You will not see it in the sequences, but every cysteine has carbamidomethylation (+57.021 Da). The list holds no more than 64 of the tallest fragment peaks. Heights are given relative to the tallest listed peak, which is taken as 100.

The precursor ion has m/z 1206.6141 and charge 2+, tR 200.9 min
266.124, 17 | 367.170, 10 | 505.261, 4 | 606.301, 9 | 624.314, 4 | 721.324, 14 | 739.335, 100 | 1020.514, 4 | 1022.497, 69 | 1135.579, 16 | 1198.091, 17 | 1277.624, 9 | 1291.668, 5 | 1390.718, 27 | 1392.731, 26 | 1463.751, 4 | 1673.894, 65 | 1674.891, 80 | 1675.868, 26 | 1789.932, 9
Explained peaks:
505.261 → y5+
1022.497 → y9+
1135.579 → y10+
1291.668 → y12+
1392.731 → y13+
1463.751 → y14+
1673.894 → y16+
266.124 → b3+
367.170 → b4+
624.314 → b7+
739.335 → b8+
1020.514 → b11+
1390.718 → b15+
606.301 → b7-H2O+
721.324 → b8-H2O+
1198.091 → parent-NH3++
1674.891 → y16+ iso1
ID: AGHTGSLDPLATGVLPLCFGEATK
Probability correct: 90%
Mods: only the fixed ones
Chemical formula: C106H170N28O34S
Monoisotopic mass: 2411.2155 Da
Precursor mass error: -0.8 ppm
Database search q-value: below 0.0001
From protein: tRNA pseudouridine synthase B (truB, A5W985)
Organism: Pseudomonas putida
Precursor neutral mass: 2411.214 Da
Residues the ladder does not order: A1-H3, G5-L7, P9-L10, G13-V14, P16-F19, G20-K24

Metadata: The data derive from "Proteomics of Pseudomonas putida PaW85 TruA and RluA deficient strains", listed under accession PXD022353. The sample is from Pseudomonas putida KT2440. Sample conditions: strain: PaW85 (KT2440 isogenic); material: whole cells; genotype: wild type; medium: M9 glucose + casamino acids; time: mid-log phase. Protein digestion was performed with trypsin. Acquisition was done on LTQ Orbitrap XL.